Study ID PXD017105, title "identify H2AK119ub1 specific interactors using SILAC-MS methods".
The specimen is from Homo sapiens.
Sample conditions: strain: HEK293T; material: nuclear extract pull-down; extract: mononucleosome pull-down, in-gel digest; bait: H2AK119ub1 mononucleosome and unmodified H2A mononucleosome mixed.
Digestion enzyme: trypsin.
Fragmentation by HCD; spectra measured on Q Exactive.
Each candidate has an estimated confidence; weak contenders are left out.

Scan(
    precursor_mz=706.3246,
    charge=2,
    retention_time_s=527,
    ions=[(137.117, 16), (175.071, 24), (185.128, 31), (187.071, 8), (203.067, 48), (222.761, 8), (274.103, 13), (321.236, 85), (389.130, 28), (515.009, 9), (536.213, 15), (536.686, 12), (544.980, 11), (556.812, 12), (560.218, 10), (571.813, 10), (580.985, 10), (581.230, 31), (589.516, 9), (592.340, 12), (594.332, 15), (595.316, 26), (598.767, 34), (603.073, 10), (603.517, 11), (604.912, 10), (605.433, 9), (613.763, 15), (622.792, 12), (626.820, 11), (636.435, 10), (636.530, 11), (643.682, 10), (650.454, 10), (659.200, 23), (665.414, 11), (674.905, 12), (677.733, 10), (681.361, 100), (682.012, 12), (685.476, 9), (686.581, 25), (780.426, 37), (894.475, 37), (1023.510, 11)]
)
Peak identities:
185.128,y1 +R[Label:13C(6)15N(4)]
321.236,y2 +K[Label:13C(6)15N(2)]
594.332,y5 +ASD
681.361,y6 +S
780.426,y7 +V
894.475,y8 +N
1023.510,y9 +E
203.067,b2 +SD
274.103,b3 +A
389.130,b4 +D
175.071,a2
187.071,internal-DA
Suggested sequence: SDADENVSASDK[Label:13C(6)15N(2)]R[Label:13C(6)15N(4)]
Estimated confidence: near certain, 99%
Mods: a heavy SILAC label on K12 and a heavy SILAC label on R13
Chemical formula: C41[13C]12H88N12[15N]6O26
Calculated mass: 1410.6342 Da
Precursor mass error: +0.3 ppm
Intensity explained: 49%
Backbone bonds with an ion: 9 of 12
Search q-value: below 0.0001
Protein's organism: Homo sapiens
Residues whose order the peaks leave open: S1-D2, A9-D11